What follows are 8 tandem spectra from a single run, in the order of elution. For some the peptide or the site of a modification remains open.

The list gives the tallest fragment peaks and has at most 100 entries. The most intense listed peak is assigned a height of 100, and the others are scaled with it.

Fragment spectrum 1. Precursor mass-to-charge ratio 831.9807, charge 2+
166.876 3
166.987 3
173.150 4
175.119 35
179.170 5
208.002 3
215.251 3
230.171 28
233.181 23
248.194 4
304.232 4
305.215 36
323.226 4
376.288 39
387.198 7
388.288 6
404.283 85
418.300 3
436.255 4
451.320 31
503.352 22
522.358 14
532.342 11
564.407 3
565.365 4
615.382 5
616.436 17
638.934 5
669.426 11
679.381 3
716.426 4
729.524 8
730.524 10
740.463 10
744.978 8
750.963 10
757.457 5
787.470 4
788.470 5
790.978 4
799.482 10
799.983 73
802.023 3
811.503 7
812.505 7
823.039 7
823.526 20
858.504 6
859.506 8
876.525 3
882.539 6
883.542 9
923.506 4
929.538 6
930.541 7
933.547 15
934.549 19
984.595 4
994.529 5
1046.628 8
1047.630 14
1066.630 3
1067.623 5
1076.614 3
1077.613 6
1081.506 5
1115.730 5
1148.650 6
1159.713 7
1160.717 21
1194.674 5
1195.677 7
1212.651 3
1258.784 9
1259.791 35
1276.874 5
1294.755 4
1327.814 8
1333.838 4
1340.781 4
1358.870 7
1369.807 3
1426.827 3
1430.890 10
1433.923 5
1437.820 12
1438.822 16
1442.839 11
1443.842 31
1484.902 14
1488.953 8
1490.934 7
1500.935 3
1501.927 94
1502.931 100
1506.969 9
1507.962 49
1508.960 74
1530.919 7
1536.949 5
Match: [TMTpro]-VQM[Oxidation]TAAAFAK[TMTpro] with an M+1 precursor
Conf.: very strong, 99%
Marked peaks: [(451.320, "y1"), (522.358, "y2"), (669.426, "y3"), (740.463, "y4"), (811.503, "y5"), (882.539, "y6"), (404.283, "b1"), (532.342, "b2"), (679.381, "b3"), (1066.630, "y8-CH4SO"), (1194.674, "y9-CH4SO"), (615.382, "b3-CH4SO"), (716.426, "b4-CH4SO"), (787.470, "b5-CH4SO"), (858.504, "b6-CH4SO"), (929.538, "b7-CH4SO"), (1076.614, "b8-CH4SO"), (376.288, "a1"), (799.482, "prec-CH4SO++"), (305.215, "tag ion"), (788.470, "b5-CH4SO iso1"), (799.983, "prec-CH4SO++ iso1"), (812.505, "y5 iso1"), (859.506, "b6-CH4SO iso1"), (883.542, "y6 iso1"), (930.541, "b7-CH4SO iso1"), (1077.613, "b8-CH4SO iso1"), (1195.677, "y9-CH4SO iso1")]

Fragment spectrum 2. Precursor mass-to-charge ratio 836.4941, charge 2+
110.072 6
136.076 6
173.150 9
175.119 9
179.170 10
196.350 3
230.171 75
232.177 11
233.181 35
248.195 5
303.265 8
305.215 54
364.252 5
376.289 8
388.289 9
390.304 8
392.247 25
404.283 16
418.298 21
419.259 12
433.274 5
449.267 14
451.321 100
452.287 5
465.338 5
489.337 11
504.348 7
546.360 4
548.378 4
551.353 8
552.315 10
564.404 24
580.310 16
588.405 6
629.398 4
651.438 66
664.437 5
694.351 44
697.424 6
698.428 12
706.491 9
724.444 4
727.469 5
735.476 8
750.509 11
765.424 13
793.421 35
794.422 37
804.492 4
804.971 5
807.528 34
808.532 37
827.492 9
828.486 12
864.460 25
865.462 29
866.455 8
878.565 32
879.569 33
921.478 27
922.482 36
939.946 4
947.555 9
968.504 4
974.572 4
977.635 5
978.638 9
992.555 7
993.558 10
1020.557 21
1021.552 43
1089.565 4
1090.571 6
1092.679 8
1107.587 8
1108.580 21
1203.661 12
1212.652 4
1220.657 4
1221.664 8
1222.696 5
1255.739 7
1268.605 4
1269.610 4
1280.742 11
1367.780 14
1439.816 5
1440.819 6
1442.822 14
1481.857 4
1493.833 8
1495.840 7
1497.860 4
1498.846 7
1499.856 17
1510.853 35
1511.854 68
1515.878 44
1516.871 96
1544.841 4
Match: [TMTpro]-M[Oxidation]QNVINTVK[TMTpro] with an M+1 precursor
Conf.: strong, 95%
Marked peaks: [(451.321, "y1"), (651.438, "y3"), (878.565, "y5"), (977.635, "y6"), (580.310, "b2"), (694.351, "b3"), (793.421, "b4"), (1020.557, "b6"), (1220.657, "b8"), (552.315, "a2"), (765.424, "a4"), (992.555, "a6"), (305.215, "tag ion"), (794.422, "b4 iso1"), (879.569, "y5 iso1"), (978.638, "y6 iso1"), (993.558, "a6 iso1"), (1021.552, "b6 iso1"), (1221.664, "b8 iso1")]

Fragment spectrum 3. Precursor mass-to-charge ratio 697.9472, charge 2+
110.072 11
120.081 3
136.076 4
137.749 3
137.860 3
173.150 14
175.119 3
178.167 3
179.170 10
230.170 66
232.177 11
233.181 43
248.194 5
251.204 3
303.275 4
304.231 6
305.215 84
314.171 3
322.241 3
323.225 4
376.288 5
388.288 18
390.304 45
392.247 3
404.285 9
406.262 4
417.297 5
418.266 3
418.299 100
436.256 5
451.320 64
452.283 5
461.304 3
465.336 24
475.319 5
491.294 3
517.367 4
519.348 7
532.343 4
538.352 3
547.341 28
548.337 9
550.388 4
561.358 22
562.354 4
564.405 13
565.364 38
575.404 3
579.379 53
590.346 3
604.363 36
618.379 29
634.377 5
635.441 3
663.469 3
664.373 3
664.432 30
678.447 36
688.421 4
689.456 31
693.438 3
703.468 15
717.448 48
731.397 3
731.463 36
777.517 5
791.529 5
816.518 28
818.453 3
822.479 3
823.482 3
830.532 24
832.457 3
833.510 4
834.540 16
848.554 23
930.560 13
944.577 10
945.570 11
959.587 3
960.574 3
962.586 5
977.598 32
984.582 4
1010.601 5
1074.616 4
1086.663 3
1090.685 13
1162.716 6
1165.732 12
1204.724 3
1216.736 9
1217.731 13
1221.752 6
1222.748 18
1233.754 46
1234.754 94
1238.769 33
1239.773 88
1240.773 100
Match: [TMTpro]-LE[Methyl]GIVNK[TMTpro]
Conf.: moderate, 80%
Marked peaks: [(451.320, "y1"), (565.364, "y2"), (664.432, "y3"), (777.517, "y4"), (834.540, "y5"), (977.598, "y6"), (418.299, "b1"), (561.358, "b2"), (618.379, "b3"), (731.463, "b4"), (830.532, "b5"), (944.577, "b6"), (548.337, "y2-NH3"), (959.587, "y6-H2O"), (960.574, "y6-NH3"), (390.304, "a1"), (703.468, "a4"), (314.171, "int E[Methyl]GI"), (305.215, "tag ion")]

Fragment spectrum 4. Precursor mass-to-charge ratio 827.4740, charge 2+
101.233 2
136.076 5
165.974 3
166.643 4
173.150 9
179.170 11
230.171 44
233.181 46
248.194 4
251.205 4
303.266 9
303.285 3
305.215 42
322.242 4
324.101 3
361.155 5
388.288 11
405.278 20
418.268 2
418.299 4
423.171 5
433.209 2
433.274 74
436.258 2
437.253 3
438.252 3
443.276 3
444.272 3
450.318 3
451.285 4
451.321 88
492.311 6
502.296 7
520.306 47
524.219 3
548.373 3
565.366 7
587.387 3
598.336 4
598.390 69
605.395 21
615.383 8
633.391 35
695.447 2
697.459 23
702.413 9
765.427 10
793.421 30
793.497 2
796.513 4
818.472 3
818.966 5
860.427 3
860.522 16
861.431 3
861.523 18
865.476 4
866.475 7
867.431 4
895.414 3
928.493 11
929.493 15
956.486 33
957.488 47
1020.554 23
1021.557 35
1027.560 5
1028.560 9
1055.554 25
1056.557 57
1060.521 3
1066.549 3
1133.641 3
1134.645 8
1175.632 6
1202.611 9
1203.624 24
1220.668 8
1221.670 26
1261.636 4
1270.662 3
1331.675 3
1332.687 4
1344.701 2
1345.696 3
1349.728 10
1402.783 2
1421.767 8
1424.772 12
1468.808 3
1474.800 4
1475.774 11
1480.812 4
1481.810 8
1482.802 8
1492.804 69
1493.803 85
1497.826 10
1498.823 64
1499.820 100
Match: [TMTpro]-QSIC[Carbamidomethyl]YVFK[TMTpro] with an M+1 precursor
Conf.: very strong, 99%
Marked peaks: [(451.321, "y1"), (598.390, "y2"), (697.459, "y3"), (860.522, "y4"), (1020.554, "y5"), (1133.641, "y6"), (1220.668, "y7"), (433.274, "b1"), (520.306, "b2"), (633.391, "b3"), (793.421, "b4"), (956.486, "b5"), (1055.554, "b6"), (502.296, "b2-H2O"), (615.383, "b3-H2O"), (405.278, "a1"), (492.311, "a2"), (605.395, "a3"), (765.427, "a4"), (928.493, "a5"), (1027.560, "a6"), (361.155, "int SIC[Carbamidomethyl]"), (423.171, "int C[Carbamidomethyl]YV"), (524.219, "int SIC[Carbamidomethyl]Y"), (136.076, "imm Y"), (305.215, "tag ion"), (861.523, "y4 iso1"), (929.493, "a5 iso1"), (957.488, "b5 iso1"), (1021.557, "y5 iso1"), (1028.560, "a6 iso1"), (1056.557, "b6 iso1"), (1134.645, "y6 iso1"), (1221.670, "y7 iso1")]

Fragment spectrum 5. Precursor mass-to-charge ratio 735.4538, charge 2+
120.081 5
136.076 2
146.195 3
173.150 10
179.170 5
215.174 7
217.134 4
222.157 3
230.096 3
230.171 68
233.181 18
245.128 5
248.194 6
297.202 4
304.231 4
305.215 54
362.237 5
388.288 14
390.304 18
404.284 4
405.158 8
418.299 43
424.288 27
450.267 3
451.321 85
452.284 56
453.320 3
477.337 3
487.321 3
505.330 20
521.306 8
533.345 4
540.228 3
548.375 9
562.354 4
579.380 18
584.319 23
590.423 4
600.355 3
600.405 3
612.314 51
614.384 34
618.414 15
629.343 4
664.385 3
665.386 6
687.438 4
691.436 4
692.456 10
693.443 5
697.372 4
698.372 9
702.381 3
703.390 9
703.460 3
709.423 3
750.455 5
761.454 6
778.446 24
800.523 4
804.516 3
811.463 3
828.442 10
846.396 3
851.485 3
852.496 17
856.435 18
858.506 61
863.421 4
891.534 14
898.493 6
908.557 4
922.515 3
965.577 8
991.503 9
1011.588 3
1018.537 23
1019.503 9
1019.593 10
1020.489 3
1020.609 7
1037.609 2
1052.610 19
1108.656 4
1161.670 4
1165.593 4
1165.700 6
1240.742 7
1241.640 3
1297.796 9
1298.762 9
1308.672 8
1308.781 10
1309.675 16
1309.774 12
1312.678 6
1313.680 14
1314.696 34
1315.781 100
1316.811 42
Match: [TMTpro]-LSLC[Carbamidomethyl]LQK[TMTpro]
Conf.: weak, 60%
Next best: [TMTpro]-ISLC[Carbamidomethyl]LQK[TMTpro] [weak, 40%]
Marked peaks for the leading candidate: [(451.321, "y1"), (579.380, "y2"), (852.496, "y4"), (965.577, "y5"), (1052.610, "y6"), (418.299, "b1"), (505.330, "b2"), (618.414, "b3"), (778.446, "b4"), (891.534, "b5"), (1019.593, "b6"), (562.354, "y2-NH3"), (487.321, "b2-H2O"), (600.405, "b3-H2O"), (390.304, "a1"), (477.337, "a2"), (590.423, "a3"), (750.455, "a4"), (305.215, "tag ion")]

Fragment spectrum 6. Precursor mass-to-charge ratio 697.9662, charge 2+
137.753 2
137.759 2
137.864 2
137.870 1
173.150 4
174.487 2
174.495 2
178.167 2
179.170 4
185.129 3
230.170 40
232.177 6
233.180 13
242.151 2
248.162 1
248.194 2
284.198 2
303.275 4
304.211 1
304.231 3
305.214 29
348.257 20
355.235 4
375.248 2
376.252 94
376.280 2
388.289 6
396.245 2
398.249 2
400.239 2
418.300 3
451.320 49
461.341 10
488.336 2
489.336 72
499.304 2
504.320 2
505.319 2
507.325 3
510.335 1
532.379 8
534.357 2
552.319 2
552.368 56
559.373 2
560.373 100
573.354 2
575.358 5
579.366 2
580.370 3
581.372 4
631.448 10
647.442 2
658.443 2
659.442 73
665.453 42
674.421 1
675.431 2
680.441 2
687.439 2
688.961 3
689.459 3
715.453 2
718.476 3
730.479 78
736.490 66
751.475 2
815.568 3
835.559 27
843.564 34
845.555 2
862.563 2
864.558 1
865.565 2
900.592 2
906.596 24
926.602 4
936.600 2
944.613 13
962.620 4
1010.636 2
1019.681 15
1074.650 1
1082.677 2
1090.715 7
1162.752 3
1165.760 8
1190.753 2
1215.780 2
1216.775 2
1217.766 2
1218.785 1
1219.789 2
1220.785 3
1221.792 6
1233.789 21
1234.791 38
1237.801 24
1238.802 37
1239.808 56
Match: [TMTpro]-ALAVALTK[TMTpro]
Conf.: very strong, 99%
Marked peaks: [(451.320, "y1"), (552.368, "y2"), (665.453, "y3"), (736.490, "y4"), (835.559, "y5"), (906.596, "y6"), (1019.681, "y7"), (376.252, "b1"), (489.336, "b2"), (560.373, "b3"), (659.442, "b4"), (730.479, "b5"), (843.564, "b6"), (944.613, "b7"), (534.357, "y2-H2O"), (647.442, "y3-H2O"), (718.476, "y4-H2O"), (926.602, "b7-H2O"), (348.257, "a1"), (461.341, "a2"), (532.379, "a3"), (631.448, "a4"), (815.568, "a6"), (688.961, "prec-H2O++"), (689.459, "prec-NH3++"), (185.129, "int LA"), (242.151, "int AVA"), (284.198, "int LAV"), (355.235, "int LAVA"), (305.214, "tag ion")]

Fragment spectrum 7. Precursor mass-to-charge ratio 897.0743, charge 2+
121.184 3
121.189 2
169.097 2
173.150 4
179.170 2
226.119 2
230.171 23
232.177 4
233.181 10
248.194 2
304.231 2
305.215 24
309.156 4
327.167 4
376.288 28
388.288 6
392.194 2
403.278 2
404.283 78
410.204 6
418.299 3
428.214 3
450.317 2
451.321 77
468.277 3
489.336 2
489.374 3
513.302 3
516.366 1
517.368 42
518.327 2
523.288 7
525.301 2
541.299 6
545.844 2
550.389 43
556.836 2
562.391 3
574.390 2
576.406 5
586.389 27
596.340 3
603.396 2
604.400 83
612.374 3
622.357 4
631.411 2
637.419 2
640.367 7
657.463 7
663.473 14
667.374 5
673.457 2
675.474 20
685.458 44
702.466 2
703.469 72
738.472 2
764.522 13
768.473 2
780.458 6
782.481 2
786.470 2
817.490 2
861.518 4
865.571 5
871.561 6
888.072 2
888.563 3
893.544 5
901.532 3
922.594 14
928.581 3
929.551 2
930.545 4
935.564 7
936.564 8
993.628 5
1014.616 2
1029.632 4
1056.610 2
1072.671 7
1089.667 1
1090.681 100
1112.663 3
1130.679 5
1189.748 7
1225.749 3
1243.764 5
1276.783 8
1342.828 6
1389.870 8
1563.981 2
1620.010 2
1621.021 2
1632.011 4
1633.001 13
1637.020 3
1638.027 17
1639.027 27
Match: [TMTpro]-VLSVPAGTTIVK[TMTpro]
Conf.: very strong, 99%
Marked peaks: [(451.321, "y1"), (550.389, "y2"), (663.473, "y3"), (764.522, "y4"), (865.571, "y5"), (922.594, "y6"), (993.628, "y7"), (1090.681, "y8"), (545.844, "y8++"), (1189.748, "y9"), (1276.783, "y10"), (1389.870, "y11"), (404.283, "b1"), (517.368, "b2"), (604.400, "b3"), (703.469, "b4"), (871.561, "b6"), (928.581, "b7"), (1029.632, "b8"), (1130.679, "b9"), (1243.764, "b10"), (1342.828, "b11"), (1072.671, "y8-H2O"), (586.389, "b3-H2O"), (685.458, "b4-H2O"), (1112.663, "b9-H2O"), (1225.749, "b10-H2O"), (376.288, "a1"), (489.374, "a2"), (576.406, "a3"), (675.474, "a4"), (888.072, "prec-H2O++"), (888.563, "prec-NH3++"), (169.097, "int PA"), (226.119, "int PAG"), (327.167, "int PAGT"), (428.214, "int PAGTT"), (541.299, "int PAGTTI"), (305.215, "tag ion")]

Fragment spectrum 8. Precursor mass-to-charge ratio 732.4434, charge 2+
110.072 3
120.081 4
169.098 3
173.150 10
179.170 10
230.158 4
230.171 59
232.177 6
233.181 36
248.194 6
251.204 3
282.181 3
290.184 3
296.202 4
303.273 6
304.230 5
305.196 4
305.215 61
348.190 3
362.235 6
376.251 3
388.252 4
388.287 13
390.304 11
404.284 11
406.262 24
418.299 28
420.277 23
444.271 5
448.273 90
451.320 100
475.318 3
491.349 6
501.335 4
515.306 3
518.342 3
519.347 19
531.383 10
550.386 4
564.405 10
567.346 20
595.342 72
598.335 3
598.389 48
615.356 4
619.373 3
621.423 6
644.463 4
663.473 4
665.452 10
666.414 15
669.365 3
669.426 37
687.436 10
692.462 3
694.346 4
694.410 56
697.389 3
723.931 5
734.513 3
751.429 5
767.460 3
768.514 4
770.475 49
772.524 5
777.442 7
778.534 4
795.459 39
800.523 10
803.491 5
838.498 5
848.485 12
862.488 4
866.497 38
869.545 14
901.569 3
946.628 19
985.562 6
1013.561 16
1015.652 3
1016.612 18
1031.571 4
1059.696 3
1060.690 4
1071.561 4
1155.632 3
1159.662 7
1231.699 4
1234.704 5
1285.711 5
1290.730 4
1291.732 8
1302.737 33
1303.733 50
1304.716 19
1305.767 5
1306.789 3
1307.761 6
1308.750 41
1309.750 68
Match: [TMTpro]-E[Methyl]FVTAFK[TMTpro]
Conf.: strong, 90%
Marked peaks: [(451.320, "y1"), (598.389, "y2"), (669.426, "y3"), (770.475, "y4"), (869.545, "y5"), (1016.612, "y6"), (448.273, "b1"), (595.342, "b2"), (694.410, "b3"), (795.459, "b4"), (866.497, "b5"), (1013.561, "b6"), (777.442, "b4-H2O"), (848.485, "b5-H2O"), (420.277, "a1"), (567.346, "a2"), (666.414, "a3"), (767.460, "a4"), (838.498, "a5"), (723.931, "prec-NH3++"), (348.190, "int FVT"), (120.081, "imm F"), (305.215, "tag ion")]

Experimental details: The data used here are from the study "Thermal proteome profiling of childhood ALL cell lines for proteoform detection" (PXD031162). The sample analysed here came from Homo sapiens. The sample: material: cells; health: childhood B cell precursor acute lymphoblastic leukemia; extract: soluble protein after heat treatment; fraction: 56. Protease: trypsin. Fragmentation: HCD; instrument: Q Exactive HF.